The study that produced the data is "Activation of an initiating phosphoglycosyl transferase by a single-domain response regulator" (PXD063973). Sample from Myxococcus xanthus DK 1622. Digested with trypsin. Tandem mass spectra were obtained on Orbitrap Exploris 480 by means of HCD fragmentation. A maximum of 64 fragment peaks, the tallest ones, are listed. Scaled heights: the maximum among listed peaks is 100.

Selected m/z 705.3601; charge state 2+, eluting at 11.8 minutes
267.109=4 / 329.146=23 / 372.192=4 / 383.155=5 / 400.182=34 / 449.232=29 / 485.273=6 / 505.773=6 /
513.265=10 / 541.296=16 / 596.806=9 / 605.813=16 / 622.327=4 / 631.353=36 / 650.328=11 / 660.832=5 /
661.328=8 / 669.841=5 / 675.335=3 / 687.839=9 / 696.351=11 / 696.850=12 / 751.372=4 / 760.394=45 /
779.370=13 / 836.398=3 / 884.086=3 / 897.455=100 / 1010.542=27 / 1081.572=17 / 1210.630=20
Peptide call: AQEAIHEGQSLAR
Chance of being right: 99%
Runners-up: none in contention
Formula: C58H96N20O21
Precursor error: -0.2 ppm
Explained intensity: 97%
Bond coverage: 8 of 12
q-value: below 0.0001
Source protein: Chaperone protein ClpB (clpB, Q1D277)
Protein positions: 10-22
Species: Myxococcus xanthus
Order not fixed by the main ion series: Q9-R13
Peak annotations: 267.109 internal HE, 329.146 b3, 372.192 y7-17^2, 383.155 b4-17, 400.182 b4, 449.232 y8^2, 485.273 a5, 505.773 y9^2, 513.265 b5, 541.296 y10^2, 596.806 y11-18^2, 605.813 y11^2, 622.327 a6, 631.353 y6, 650.328 b6, 660.832 y12-18^2, 661.328 y12-17^2, 669.841 y12^2, 696.351 precursor-18^2, 696.850 precursor-17^2, 751.372 a7, 760.394 y7, 779.370 b7, 836.398 b8, 897.455 y8, 1010.542 y9, 1081.572 y10, 1210.630 y11